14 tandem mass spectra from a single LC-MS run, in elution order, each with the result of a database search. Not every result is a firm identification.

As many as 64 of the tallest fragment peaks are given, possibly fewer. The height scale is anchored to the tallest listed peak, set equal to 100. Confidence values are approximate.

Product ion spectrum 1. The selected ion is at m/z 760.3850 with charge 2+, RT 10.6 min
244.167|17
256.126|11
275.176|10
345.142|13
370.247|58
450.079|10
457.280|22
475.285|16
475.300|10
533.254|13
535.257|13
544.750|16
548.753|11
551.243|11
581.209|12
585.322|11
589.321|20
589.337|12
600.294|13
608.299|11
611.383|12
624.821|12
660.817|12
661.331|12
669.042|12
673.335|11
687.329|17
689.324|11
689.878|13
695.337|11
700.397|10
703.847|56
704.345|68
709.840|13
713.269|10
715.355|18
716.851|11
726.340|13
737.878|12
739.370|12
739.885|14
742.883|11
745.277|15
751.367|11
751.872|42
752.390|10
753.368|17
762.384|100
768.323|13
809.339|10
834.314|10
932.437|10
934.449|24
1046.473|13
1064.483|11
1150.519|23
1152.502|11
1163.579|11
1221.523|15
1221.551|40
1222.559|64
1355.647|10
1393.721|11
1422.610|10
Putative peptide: LK(cam)ASEEESNSLQK
P(correct): 75%
Observed mass: 1518.755 Da
Fragment matches: {"y2": 275.176, "y4": 475.285, "y5": 589.337, "y8": 934.449, "y10": 1150.519, "y11": 1221.551, "y12++": 703.847, "b3": 370.247, "b4": 457.280, "b6": 715.355, "b12++": 687.329, "y9-NH3": 1046.473, "y12-NH3++": 695.337, "b12-H2O": 1355.647, "p-H2O++": 751.367, "p-NH3++": 751.872, "y12++ 13C": 704.345}

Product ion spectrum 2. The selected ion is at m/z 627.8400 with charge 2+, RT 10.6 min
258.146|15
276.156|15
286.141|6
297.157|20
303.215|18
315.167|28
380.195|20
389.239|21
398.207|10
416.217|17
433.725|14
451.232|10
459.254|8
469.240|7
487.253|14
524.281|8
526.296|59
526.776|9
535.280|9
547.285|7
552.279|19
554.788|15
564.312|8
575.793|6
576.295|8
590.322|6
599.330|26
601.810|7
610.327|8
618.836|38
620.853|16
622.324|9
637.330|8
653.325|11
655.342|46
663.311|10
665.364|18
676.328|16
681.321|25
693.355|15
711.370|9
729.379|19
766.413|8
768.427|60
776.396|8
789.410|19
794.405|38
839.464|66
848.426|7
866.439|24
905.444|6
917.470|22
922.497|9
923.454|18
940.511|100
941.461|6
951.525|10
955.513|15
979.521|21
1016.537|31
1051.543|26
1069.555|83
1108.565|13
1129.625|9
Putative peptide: unassigned
Observed mass: 1253.665 Da

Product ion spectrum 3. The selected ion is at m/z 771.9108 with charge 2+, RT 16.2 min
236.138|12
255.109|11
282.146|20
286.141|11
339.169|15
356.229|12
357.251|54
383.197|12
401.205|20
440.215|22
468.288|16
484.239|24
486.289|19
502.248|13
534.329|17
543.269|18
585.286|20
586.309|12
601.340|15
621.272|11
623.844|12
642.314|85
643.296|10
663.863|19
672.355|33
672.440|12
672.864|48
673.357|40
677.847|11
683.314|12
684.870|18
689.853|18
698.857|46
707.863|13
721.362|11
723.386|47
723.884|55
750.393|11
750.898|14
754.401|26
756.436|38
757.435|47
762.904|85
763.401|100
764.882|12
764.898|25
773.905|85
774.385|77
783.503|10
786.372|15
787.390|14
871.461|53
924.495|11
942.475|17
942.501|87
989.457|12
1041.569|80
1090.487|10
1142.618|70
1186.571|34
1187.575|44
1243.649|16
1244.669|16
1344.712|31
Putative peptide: PTTTTVADRNEPIK
P(correct): 99%
Precursor error: +1.4 ppm | Observed mass: 1541.807 Da
Fragment matches: {"y3": 357.251, "y4": 486.289, "y6": 756.436, "y7": 871.461, "y8": 942.501, "y9": 1041.569, "y10": 1142.618, "y11": 1243.649, "y12": 1344.712, "y12++": 672.864, "y13++": 723.386, "b4": 401.205, "b5": 502.248, "b7": 672.355, "b8": 787.390, "b11": 1186.571, "b12++": 642.314, "b13++": 698.857, "y4-H2O": 468.288, "y8-H2O": 924.495, "y12-H2O++": 663.863, "b3-H2O": 282.146, "b4-H2O": 383.197, "b5-H2O": 484.239, "b11-NH3++": 585.286, "b13-H2O++": 689.853, "p-H2O++": 762.904, "p-NH3++": 763.401, "internal-VAD": 286.141, "y13++ 13C": 723.884, "b11 13C": 1187.575}

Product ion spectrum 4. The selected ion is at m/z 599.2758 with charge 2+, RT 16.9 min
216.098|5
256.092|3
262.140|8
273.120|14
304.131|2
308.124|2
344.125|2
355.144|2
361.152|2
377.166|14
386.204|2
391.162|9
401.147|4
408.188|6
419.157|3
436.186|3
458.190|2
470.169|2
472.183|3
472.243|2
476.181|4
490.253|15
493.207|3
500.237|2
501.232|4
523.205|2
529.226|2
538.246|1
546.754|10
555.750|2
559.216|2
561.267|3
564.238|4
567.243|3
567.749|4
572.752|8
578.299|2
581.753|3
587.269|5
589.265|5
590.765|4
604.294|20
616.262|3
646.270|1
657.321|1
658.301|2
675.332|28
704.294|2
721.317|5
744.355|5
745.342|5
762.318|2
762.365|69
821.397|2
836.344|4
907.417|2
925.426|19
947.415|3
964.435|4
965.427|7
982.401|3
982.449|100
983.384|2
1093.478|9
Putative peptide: SQGYSANLDDK
P(correct): 99%
Precursor error: +5.1 ppm | Observed mass: 1196.537 Da
Fragment matches: {"y2": 262.140, "y3": 377.166, "y4": 490.253, "y5": 604.294, "y6": 675.332, "y7": 762.365, "y8": 925.426, "y9": 982.449, "b2": 216.098, "b3": 273.120, "b4": 436.186, "y4-H2O": 472.243, "y5-NH3": 587.269, "y6-H2O": 657.321, "y6-NH3": 658.301, "y7-H2O": 744.355, "y7-NH3": 745.342, "y8-H2O": 907.417, "y9-H2O": 964.435, "y9-NH3": 965.427, "y10-NH3": 1093.478, "y10-H2O++": 546.754, "b3-NH3": 256.092, "b4-NH3": 419.157, "a4": 408.188, "p-NH3++": 590.765, "internal-GYS": 308.124, "internal-SANL": 386.204, "internal-NLDD": 458.190}

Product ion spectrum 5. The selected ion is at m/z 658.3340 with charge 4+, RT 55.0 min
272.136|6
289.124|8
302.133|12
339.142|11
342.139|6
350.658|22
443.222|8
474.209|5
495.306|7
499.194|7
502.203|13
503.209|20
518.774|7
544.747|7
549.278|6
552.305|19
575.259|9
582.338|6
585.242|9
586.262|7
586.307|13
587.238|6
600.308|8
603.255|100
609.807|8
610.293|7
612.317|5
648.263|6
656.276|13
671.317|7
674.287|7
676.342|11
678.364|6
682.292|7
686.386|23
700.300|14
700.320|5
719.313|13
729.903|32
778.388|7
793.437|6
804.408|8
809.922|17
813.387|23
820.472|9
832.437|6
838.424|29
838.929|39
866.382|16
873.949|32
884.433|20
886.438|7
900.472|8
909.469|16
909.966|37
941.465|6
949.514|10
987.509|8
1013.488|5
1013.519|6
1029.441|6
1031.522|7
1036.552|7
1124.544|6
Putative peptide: SNHYTPIAAGC(cam)SPLQRPIDE(me)YVK
P(correct): 75%
Not ruled out: SNHYTPIAAGC(cam)SPLQRPID(me)EYVK, probability 5%
These differ only in where the modification sits.
Observed mass: 2629.307 Da
Fragment matches, assuming the first: {"y4": 552.305, "y11++": 686.386, "y12++": 729.903, "y13++": 809.922, "y14++": 838.424, "y15++": 873.949, "y16++": 909.469, "b3": 339.142, "b4": 502.203, "b5": 603.255, "b5++": 302.133, "b6": 700.300, "b6++": 350.658, "b7": 813.387, "b8": 884.433, "y16-H2O++": 900.472, "b5-H2O": 585.242, "b6-H2O": 682.292, "b6-NH3++": 342.139, "a4": 474.209, "a5": 575.259, "internal-PLQR": 495.306, "y14++ 13C": 838.929}

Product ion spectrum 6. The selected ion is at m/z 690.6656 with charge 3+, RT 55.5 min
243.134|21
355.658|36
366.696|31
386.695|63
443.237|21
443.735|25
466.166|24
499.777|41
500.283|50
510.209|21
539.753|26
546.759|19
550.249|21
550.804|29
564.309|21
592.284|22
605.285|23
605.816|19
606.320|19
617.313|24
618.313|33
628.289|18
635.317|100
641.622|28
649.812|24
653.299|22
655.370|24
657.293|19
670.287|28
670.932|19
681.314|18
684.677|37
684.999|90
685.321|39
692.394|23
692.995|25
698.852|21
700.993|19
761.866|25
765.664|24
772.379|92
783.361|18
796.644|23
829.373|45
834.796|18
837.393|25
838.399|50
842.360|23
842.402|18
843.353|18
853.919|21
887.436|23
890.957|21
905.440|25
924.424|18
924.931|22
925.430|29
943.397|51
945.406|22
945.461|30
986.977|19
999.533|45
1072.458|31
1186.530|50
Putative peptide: unknown
Observed mass: 2068.975 Da

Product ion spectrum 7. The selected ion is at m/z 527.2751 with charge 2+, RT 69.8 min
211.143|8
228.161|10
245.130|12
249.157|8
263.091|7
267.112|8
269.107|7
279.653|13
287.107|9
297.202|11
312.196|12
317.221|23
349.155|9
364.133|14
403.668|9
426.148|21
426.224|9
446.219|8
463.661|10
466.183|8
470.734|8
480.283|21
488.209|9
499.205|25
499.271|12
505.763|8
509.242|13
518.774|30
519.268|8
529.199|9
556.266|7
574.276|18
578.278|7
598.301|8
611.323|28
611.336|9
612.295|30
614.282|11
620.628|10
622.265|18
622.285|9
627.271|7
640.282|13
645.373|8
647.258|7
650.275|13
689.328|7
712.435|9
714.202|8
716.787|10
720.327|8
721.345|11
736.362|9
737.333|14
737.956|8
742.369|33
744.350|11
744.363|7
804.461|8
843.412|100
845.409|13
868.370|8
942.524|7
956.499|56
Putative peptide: PLTMMYIGK
P(correct): 99%
Precursor error: -4.0 ppm | Observed mass: 1052.536 Da
Fragment matches: {"y3": 317.221, "y4": 480.283, "y5": 611.323, "y6": 742.369, "y7": 843.412, "y8": 956.499, "b2": 211.143, "b3": 312.196, "b5": 574.276, "b6": 737.333, "b5-H2O": 556.266, "p-NH3++": 518.774}

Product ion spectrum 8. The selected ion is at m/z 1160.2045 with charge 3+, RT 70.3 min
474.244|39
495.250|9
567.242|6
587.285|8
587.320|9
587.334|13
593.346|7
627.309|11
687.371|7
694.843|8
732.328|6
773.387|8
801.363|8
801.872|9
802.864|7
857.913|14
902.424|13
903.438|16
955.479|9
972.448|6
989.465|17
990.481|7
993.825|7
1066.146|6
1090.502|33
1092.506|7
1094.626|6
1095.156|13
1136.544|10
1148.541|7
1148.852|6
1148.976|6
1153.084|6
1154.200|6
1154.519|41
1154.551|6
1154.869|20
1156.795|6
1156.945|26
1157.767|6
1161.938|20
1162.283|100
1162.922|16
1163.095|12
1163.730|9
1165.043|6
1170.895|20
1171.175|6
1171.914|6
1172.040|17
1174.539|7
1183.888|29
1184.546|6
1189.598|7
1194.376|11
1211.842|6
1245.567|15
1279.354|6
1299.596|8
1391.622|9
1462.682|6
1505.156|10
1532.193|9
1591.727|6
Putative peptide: S(fo)VIIHDC(cam)GKVDYADLSSQYYFSEADIGQNR
P(correct): 30%
Observed mass: 3477.592 Da
Fragment matches: {"y4": 474.244, "y5": 587.320, "y7": 773.387, "y8": 902.424, "y9": 989.465, "y10": 1136.544, "y11": 1299.596, "y12": 1462.682, "b14++": 801.363, "b15++": 857.913, "b19++": 1090.502, "b20++": 1172.040, "b21++": 1245.567, "y9-NH3": 972.448, "p-H2O+++": 1154.200, "p-NH3+++": 1154.519}

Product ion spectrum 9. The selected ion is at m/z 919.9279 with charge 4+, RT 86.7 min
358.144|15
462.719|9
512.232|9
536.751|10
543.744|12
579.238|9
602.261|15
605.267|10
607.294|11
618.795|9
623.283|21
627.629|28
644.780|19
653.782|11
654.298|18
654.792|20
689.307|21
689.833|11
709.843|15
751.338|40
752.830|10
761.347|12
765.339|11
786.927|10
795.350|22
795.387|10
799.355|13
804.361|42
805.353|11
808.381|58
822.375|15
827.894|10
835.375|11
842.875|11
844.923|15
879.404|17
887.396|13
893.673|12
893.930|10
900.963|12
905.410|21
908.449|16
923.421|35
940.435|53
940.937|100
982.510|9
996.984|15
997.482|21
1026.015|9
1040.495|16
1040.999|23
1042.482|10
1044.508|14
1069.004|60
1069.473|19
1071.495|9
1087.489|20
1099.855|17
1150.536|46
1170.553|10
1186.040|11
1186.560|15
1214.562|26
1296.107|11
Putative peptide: unassigned
Observed mass: 3675.682 Da

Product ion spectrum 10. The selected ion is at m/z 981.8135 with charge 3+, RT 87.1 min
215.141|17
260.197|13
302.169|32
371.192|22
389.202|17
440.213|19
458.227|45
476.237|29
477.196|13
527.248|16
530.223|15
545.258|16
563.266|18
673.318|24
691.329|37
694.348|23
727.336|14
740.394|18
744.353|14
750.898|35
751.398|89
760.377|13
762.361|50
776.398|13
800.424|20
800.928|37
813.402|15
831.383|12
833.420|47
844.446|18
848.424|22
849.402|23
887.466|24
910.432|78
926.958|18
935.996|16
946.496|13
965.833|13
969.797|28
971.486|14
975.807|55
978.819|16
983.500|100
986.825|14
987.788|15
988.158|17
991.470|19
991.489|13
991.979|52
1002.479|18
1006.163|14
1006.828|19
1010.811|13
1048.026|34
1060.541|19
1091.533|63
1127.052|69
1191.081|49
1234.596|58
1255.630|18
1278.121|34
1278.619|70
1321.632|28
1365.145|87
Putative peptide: no reliable match
Observed mass: 2942.419 Da

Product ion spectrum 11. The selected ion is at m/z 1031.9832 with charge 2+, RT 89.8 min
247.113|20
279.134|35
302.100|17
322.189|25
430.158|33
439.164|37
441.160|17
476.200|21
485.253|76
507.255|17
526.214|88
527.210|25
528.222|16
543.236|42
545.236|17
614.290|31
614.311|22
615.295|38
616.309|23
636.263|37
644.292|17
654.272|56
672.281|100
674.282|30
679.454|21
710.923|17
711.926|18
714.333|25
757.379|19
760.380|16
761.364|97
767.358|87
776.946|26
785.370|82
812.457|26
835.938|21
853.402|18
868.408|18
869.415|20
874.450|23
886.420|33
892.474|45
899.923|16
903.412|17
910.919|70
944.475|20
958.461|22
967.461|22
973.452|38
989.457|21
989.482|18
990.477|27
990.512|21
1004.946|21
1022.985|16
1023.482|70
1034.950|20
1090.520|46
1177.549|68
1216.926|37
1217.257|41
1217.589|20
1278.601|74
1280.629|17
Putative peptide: EIN(deam)GEQITSTDLFEYFR
P(correct): 98%
Precursor error: -0.6 ppm | Observed mass: 2061.952 Da
Fragment matches: {"y2": 322.189, "y3": 485.253, "y4": 614.290, "y5": 761.364, "y6": 874.450, "y7": 989.482, "y8": 1090.520, "y9": 1177.549, "y10": 1278.601, "y12++": 760.380, "y14++": 853.402, "y15++": 910.919, "y16++": 967.461, "b6": 672.281, "b7": 785.370, "b8": 886.420, "b9": 973.452, "y16-H2O++": 958.461, "b5-H2O": 526.214, "b6-H2O": 654.272, "b7-H2O": 767.358, "b8-H2O": 868.408, "a6": 644.292, "a7": 757.379, "p-H2O++": 1022.985, "p-NH3++": 1023.482, "internal-N(deam)GE": 302.100, "internal-N(deam)GEQ": 430.158}

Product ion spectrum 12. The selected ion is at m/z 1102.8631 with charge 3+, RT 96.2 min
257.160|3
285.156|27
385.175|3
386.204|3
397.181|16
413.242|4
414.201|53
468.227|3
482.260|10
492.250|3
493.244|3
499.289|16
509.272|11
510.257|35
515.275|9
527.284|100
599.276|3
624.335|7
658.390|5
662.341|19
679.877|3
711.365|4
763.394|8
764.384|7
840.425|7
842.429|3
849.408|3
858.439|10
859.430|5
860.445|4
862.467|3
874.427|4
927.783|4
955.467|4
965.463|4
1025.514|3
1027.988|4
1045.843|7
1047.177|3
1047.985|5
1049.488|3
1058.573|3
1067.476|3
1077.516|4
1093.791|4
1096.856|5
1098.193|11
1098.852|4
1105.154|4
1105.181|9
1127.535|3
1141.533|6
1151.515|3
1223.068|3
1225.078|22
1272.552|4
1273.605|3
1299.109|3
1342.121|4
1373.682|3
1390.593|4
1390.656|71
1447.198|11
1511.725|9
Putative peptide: unidentified
Observed mass: 3305.567 Da

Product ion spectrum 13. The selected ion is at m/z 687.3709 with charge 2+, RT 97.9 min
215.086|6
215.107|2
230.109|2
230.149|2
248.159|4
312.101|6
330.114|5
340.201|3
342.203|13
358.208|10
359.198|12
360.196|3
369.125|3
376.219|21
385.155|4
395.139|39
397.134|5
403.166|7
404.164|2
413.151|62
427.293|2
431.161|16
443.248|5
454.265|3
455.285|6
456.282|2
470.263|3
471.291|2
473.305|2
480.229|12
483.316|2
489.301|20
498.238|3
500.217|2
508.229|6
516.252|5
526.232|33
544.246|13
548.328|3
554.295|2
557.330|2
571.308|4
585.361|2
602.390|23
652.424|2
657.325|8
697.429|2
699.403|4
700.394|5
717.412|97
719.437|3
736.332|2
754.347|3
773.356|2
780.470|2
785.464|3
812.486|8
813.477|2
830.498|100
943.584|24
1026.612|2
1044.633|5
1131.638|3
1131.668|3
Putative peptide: C(pyrocam)VSTLIDLIQTK
P(correct): 75%
Observed mass: 1372.727 Da
Fragment matches: {"y2": 248.159, "y3": 376.219, "y4": 489.301, "y5": 602.390, "y6": 717.412, "y7": 830.498, "y8": 943.584, "y9": 1044.633, "y10": 1131.668, "b3": 330.114, "b4": 431.161, "b5": 544.246, "b6": 657.325, "y2-H2O": 230.149, "y3-H2O": 358.208, "y3-NH3": 359.198, "y4-H2O": 471.291, "y5-NH3": 585.361, "y6-H2O": 699.403, "y6-NH3": 700.394, "y7-H2O": 812.486, "y7-NH3": 813.477, "y9-H2O": 1026.612, "y10-H2O++": 557.330, "b3-H2O": 312.101, "b4-H2O": 413.151, "b5-H2O": 526.232, "b7-H2O": 754.347, "a2": 215.086, "a4": 403.166, "a5": 516.252, "internal-LID": 342.203, "internal-TLID": 443.248, "internal-LIDL": 455.285, "internal-LIQT": 456.282, "internal-DLIQ": 470.263}

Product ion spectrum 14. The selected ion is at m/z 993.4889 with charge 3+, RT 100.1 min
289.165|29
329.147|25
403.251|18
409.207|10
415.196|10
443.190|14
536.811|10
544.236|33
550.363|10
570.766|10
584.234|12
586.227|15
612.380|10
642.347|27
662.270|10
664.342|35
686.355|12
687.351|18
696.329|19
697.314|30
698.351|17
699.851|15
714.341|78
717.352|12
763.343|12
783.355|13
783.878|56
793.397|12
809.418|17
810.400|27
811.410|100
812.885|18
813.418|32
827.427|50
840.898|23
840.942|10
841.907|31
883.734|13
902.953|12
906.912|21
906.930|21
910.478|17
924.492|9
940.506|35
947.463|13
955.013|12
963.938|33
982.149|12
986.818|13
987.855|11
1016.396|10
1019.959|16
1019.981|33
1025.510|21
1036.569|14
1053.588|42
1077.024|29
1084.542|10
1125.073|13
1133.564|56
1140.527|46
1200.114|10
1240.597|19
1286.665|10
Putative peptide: S(fo)QVNTGVLLLNMGGPETVDDVFDFLNR
P(correct): 20%
Not ruled out: SQVNT(fo)GVLLLNMGGPETVDDVFDFLNR, probability 15%
These differ only in where the modification sits.
Observed mass: 2977.445 Da
Fragment matches, assuming the first: {"y2": 289.165, "y5": 664.342, "y6": 811.410, "y7": 910.478, "y8": 1025.510, "y9": 1140.527, "y9++": 570.766, "y13++": 783.878, "y15++": 840.898, "y18++": 1019.981, "b7": 714.341, "b8": 827.427, "b9": 940.506, "b10": 1053.588, "y6-H2O": 793.397, "b7-H2O": 696.329, "b7-NH3": 697.314, "b8-H2O": 809.418, "b8-NH3": 810.400, "b10-NH3": 1036.569}

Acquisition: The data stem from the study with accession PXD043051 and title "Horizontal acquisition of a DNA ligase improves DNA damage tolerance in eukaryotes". Sample source (organism): Adineta vaga. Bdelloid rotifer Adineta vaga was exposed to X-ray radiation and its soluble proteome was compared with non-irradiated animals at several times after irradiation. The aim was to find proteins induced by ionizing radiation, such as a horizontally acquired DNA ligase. Recorded for this sample: material: whole animal soluble protein extract. Protein digestion was performed with trypsin. The mass spectrometer used for acquisition was timsTOF Pro.